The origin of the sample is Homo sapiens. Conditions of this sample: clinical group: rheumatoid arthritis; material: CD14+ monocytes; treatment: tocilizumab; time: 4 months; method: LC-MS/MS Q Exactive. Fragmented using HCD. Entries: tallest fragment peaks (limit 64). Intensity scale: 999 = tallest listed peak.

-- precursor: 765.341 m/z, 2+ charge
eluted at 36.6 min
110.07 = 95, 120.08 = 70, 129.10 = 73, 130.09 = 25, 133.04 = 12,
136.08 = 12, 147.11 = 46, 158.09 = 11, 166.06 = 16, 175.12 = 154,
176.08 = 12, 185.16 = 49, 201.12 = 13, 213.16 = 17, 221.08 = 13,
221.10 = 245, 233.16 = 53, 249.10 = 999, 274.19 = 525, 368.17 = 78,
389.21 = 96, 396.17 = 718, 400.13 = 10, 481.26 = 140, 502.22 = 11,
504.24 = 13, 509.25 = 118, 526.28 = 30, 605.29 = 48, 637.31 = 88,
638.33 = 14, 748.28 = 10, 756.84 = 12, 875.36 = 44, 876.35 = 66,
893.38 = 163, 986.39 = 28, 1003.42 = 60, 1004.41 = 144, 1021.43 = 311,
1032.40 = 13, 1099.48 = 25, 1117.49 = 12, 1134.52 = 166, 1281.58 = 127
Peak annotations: y1 (175.12); y2 (274.19); y3 (389.21); y4 (504.24); y5 (605.29); y7 (893.38); y8 (1021.43); y9 (1134.52); y10 (1281.58); b2 (249.10); b3 (396.17); b4 (509.25); b5 (637.31); y1-NH3 (158.09); y7-H2O (875.36); y7-NH3 (876.35); y8-H2O (1003.42); y8-NH3 (1004.41); y8-H2O 2+ (502.22); y9-NH3 (1117.49); a2 (221.10); a3 (368.17); a4 (481.26); int(HFIQ) (526.28); H immonium (110.07); F immonium (120.08); C(cam) immonium (133.04)
Peptide candidates:
  (pyro)-QHFIQQC(cam)TDDVR (almost certain, 99%)
Modified residues: cyclisation to pyroglutamate on the N-terminus and carbamidomethylation on C7
Chemical formula: C64H96N20O22S
Theoretical neutral mass: 1528.6729 Da
Explained intensity: 91%
Backbone bonds with an ion: 9 of 11
Organism: Homo sapiens
Residues the ladder does not order: Q1-H2, Q6-C7